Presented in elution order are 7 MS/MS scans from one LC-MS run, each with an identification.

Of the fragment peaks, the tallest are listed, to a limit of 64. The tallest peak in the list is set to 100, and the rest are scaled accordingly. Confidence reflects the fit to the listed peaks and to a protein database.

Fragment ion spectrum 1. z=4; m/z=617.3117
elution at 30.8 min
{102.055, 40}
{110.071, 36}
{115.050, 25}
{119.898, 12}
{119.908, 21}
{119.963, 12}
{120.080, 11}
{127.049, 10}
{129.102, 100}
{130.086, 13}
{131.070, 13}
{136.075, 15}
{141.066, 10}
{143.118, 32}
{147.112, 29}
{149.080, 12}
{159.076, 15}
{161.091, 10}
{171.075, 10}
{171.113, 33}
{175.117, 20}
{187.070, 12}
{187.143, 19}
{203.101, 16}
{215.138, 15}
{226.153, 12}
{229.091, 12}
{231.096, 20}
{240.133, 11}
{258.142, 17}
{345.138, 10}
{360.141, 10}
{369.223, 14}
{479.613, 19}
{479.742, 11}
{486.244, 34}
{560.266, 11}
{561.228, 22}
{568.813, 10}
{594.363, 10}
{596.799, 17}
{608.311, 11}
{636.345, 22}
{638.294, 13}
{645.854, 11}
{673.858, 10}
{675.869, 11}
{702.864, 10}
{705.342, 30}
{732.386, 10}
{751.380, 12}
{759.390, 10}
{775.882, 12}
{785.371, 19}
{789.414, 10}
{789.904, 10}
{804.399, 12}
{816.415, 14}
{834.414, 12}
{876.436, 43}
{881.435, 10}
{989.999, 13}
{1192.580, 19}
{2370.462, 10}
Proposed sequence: IGSTENISNTKEPSEKLESTSSK
Match confidence: 90%
Calculated mass: 2465.2133 Da | Share of listed intensity explained: 38% | Backbone bonds with an ion: 9 of 22
Fragment assignments: y_1 = 147.112 | y_3 2+ = 161.091 | y_6 = 638.294 | y_7 = 751.380 | y_11 2+ = 596.799 | y_16 2+ = 876.436 | y_18 2+ = 989.999 | b_2 = 171.113 | b_3 = 258.142 | y_1-H2O = 129.102 | y_1-NH3 = 130.086 | y_4-NH3 2+ = 203.101 | b_3-H2O = 240.133 | b_8-NH3 = 785.371 | a_2 = 143.118 | int TEN = 345.138 | imm. E = 102.055

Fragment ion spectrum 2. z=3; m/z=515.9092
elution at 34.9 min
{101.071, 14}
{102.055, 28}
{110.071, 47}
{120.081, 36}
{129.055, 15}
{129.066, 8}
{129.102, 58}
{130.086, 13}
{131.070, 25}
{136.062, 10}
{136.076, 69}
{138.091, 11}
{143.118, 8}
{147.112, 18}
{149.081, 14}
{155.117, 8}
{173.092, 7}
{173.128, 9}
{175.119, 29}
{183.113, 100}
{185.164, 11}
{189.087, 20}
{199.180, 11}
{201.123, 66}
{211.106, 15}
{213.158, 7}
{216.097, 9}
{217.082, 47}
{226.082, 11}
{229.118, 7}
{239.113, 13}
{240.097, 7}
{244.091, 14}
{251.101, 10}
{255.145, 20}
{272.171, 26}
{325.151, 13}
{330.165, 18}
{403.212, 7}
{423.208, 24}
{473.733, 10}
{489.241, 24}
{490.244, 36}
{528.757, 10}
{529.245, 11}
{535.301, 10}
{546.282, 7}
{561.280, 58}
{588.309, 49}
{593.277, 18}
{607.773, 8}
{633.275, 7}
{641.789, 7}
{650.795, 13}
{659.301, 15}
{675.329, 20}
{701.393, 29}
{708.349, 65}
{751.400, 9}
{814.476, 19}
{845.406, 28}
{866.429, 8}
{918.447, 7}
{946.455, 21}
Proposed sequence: EVNEQTHFASMPR
Match confidence: 99%
Calculated mass: 1544.7042 Da | Share of listed intensity explained: 48% | Backbone bonds with an ion: 9 of 12
Fragment assignments: y_1 = 175.119 | y_2 = 272.171 | y_3 = 403.212 | y_4 = 490.244 | y_5 = 561.280 | y_6 = 708.349 | y_7 = 845.406 | y_7 2+ = 423.208 | y_8 = 946.455 | y_8 2+ = 473.733 | y_11 2+ = 659.301 | b_2 = 229.118 | y_2-NH3 = 255.145 | y_9-H2O 2+ = 528.757 | y_9-NH3 2+ = 529.245 | y_10-H2O 2+ = 593.277 | y_11-NH3 2+ = 650.795 | b_2-H2O = 211.106 | b_3-H2O = 325.151 | a_1 = 102.055 | a_2 = 201.123 | int NE-CO = 216.097 | int NE-H2O = 226.082 | int TH = 239.113 | int NE = 244.091 | imm. Q = 101.071 | imm. H = 110.071 | imm. F = 120.081

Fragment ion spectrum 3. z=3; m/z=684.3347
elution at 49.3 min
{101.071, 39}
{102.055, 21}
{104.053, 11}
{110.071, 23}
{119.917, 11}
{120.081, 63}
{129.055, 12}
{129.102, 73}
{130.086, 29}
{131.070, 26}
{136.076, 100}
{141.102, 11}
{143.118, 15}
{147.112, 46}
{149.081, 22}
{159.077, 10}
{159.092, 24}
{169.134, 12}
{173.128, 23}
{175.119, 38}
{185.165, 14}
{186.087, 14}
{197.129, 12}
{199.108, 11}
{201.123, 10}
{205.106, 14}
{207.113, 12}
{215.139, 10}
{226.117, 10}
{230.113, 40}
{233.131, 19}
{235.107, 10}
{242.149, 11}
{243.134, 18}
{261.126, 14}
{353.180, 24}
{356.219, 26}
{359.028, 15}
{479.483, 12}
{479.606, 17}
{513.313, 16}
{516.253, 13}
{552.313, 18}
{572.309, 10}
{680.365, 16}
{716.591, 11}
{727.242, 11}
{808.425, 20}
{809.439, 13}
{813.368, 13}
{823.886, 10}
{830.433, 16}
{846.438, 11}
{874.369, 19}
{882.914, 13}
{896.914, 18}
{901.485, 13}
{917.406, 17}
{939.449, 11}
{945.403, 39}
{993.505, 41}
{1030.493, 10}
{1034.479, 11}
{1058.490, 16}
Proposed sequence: RPFDGEDGALGQQQYLTR
Match confidence: 90%
Calculated mass: 2049.9868 Da | Share of listed intensity explained: 38% | Backbone bonds with an ion: 8 of 17
Fragment assignments: y_1 = 175.119 | y_4 = 552.313 | y_5 = 680.365 | y_6 = 808.425 | y_8 = 993.505 | b_4 = 516.253 | b_8 = 874.369 | b_9 = 945.403 | b_10 = 1058.490 | y_17-NH3 2+ = 939.449 | a_9 = 917.406 | a_10 = 1030.493 | int GAL = 242.149 | imm. Q = 101.071 | imm. E = 102.055 | imm. F = 120.081 | imm. Y = 136.076

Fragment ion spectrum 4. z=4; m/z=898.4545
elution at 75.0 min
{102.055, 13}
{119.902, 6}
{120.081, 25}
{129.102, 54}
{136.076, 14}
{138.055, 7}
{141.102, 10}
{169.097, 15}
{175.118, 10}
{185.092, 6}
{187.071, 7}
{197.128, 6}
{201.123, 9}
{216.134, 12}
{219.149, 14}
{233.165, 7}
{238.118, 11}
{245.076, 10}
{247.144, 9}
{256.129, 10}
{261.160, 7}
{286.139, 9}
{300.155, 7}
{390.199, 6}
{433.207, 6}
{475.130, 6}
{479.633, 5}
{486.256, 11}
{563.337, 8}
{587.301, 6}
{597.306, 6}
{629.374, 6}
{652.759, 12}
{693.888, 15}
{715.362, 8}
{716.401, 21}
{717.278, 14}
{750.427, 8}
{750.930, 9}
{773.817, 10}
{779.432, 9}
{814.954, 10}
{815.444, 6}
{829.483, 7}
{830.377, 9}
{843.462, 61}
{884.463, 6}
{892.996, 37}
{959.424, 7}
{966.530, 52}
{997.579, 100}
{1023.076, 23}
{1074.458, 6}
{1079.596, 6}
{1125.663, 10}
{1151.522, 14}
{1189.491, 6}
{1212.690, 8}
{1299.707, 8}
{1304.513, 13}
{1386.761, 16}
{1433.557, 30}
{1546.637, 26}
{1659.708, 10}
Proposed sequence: KVEETQDEDDDELIFVGEISSSKPAISNILNR
Match confidence: 90%
Calculated mass: 3589.7635 Da | Share of listed intensity explained: 82% | Backbone bonds with an ion: 23 of 31
Fragment assignments: y_1 = 175.118 | y_5 = 629.374 | y_6 = 716.401 | y_7 = 829.483 | y_9 = 997.579 | y_10 = 1125.663 | y_10 2+ = 563.337 | y_11 = 1212.690 | y_13 = 1386.761 | y_13 2+ = 693.888 | y_14 2+ = 750.427 | y_15 2+ = 814.954 | y_16 2+ = 843.462 | y_17 2+ = 892.996 | y_18 2+ = 966.530 | y_19 2+ = 1023.076 | y_20 2+ = 1079.596 | b_4 = 486.256 | b_5 = 587.301 | b_6 = 715.362 | b_7 = 830.377 | b_8 = 959.424 | b_9 = 1074.458 | b_10 = 1189.491 | b_11 = 1304.513 | b_11 2+ = 652.759 | b_12 = 1433.557 | b_12 2+ = 717.278 | b_13 = 1546.637 | b_13 2+ = 773.817 | b_14 = 1659.708 | int PA-CO = 141.102 | int PA = 169.097 | int GE = 187.071 | int IS = 201.123 | int SK = 216.134 | int FV-CO = 219.149 | int IF-CO = 233.165 | int DE = 245.076 | int FV = 247.144 | int IF = 261.160 | int VGE = 286.139 | int GEI = 300.155 | int SSSK = 390.199 | int FVGE = 433.207 | int DEDD = 475.130 | imm. E = 102.055 | imm. F = 120.081 | y_14 2+ 13C = 750.930

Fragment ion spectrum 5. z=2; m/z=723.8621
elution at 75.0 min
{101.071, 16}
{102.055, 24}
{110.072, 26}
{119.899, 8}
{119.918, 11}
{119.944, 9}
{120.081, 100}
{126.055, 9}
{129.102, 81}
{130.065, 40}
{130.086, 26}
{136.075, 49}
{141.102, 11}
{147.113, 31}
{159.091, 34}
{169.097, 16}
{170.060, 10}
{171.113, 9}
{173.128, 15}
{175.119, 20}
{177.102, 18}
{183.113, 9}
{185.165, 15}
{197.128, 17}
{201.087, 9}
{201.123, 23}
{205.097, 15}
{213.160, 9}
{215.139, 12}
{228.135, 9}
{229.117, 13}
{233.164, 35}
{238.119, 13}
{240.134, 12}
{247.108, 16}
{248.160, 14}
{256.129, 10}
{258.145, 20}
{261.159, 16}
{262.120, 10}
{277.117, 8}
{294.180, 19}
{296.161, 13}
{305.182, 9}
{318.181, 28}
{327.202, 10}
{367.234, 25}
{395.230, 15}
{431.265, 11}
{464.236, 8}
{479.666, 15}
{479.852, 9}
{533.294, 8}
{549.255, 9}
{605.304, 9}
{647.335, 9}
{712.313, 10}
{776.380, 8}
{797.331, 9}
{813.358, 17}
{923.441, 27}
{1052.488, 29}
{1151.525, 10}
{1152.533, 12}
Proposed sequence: (-17.03)-QALVEFENIDSAK
Match confidence: 99%
Calculated mass: 1445.7038 Da | Share of listed intensity explained: 38% | Backbone bonds with an ion: 8 of 12
Fragment assignments: y_1 = 147.113 | y_3 = 305.182 | y_5 = 533.294 | y_6 = 647.335 | y_7 = 776.380 | y_8 = 923.441 | y_9 = 1052.488 | b_3 = 296.161 | b_4 = 395.230 | y_1-H2O = 129.102 | y_1-NH3 = 130.086 | y_2-NH3 = 201.123 | a_4 = 367.234 | imm. Q = 101.071 | imm. E = 102.055 | imm. F = 120.081

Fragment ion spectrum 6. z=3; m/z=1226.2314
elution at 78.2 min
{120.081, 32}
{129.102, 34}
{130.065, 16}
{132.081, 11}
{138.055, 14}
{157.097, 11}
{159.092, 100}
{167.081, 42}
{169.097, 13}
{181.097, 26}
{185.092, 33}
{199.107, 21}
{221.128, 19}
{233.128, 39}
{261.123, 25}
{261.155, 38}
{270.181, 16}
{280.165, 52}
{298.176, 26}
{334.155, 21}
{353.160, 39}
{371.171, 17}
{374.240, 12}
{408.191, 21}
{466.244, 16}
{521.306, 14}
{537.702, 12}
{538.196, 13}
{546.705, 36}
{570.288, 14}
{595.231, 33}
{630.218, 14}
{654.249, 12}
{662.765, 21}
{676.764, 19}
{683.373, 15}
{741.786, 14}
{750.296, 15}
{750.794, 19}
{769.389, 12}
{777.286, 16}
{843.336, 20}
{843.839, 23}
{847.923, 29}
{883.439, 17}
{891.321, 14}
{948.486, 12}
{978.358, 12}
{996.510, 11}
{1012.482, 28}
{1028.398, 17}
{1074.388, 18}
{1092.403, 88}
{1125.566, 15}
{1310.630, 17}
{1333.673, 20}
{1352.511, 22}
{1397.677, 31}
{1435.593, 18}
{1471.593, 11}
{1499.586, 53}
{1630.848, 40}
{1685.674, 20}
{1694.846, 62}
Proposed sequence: M(+15.99)EESHFNSNPYFWPSIPTVSGQIENTM(+15.99)FINK
Match confidence: 99%
Calculated mass: 3675.6650 Da | Share of listed intensity explained: 89% | Backbone bonds with an ion: 19 of 30
Fragment assignments: y_2 = 261.155 | y_3 = 374.240 | y_4 = 521.306 | y_6 = 769.389 | y_7 = 883.439 | y_8 = 1012.482 | y_9 = 1125.566 | y_11 = 1310.630 | y_12 = 1397.677 | y_15 = 1694.846 | y_15 2+ = 847.923 | y_18 2+ = 996.510 | b_5 = 630.218 | b_6 = 777.286 | b_7 = 891.321 | b_8 = 978.358 | b_9 = 1092.403 | b_9 2+ = 546.705 | b_10 2+ = 595.231 | b_11 = 1352.511 | b_11 2+ = 676.764 | b_12 = 1499.586 | b_12 2+ = 750.296 | b_13 = 1685.674 | b_13 2+ = 843.336 | y_1-H2O = 129.102 | y_12-CH4SO = 1333.673 | y_15-CH4SO = 1630.848 | b_9-CH4SO = 1028.398 | b_9-H2O = 1074.388 | b_9-H2O 2+ = 537.702 | b_9-NH3 2+ = 538.196 | b_12-CH4SO = 1435.593 | b_12-NH3 2+ = 741.786 | a_12 = 1471.593 | int PS-CO = 157.097 | int PS-H2O = 167.081 | int PT-H2O = 181.097 | int PS = 185.092 | int PT = 199.107 | int PY-CO = 233.128 | int PY = 261.123 | int PSI-H2O = 280.165 | int PSI = 298.176 | int FW = 334.155 | int WPS-H2O = 353.160 | int WPS = 371.171 | int PYF = 408.191 | int PTVSGQ = 570.288 | imm. F = 120.081 | imm. W = 159.092 | b_12 2+ 13C = 750.794 | b_13 2+ 13C = 843.839

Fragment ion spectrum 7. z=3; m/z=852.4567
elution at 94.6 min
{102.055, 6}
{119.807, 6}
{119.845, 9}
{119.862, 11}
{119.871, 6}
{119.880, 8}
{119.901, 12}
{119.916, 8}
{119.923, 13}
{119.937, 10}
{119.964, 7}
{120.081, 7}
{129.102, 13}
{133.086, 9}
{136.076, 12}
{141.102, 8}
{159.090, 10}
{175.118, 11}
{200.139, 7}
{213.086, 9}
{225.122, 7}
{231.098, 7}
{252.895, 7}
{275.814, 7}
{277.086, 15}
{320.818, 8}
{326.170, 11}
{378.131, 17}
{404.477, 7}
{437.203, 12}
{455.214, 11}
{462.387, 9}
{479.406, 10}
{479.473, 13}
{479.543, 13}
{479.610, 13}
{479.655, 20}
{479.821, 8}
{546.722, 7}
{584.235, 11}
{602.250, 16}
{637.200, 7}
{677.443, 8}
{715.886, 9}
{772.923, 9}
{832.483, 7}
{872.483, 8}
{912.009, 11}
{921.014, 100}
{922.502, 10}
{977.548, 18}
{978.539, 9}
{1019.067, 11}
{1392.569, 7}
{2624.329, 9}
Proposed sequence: (-17.03)-QLTEM(+15.99)LPSILNQLGADSLTSLRR
Match confidence: 90%
Calculated mass: 2554.3425 Da | Share of listed intensity explained: 39% | Backbone bonds with an ion: 8 of 22
Fragment assignments: y_1 = 175.118 | y_13 2+ = 715.886 | y_16 2+ = 872.483 | y_17 2+ = 921.014 | y_18 2+ = 977.548 | b_2 = 225.122 | b_3 = 326.170 | b_4 = 455.214 | b_5 = 602.250 | y_17-H2O 2+ = 912.009 | b_4-H2O = 437.203 | b_5-H2O = 584.235 | int TEM(+15.99) = 378.131 | imm. E = 102.055

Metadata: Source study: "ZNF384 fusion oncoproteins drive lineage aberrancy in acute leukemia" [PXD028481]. Derived from Homo sapiens. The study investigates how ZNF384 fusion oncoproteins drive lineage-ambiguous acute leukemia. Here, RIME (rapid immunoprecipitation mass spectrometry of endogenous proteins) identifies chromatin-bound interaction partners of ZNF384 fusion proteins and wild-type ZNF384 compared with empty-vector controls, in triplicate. Proteolysis was carried out with trypsin. The mass spectrometer used was Q Exactive, with HCD as the fragmentation method.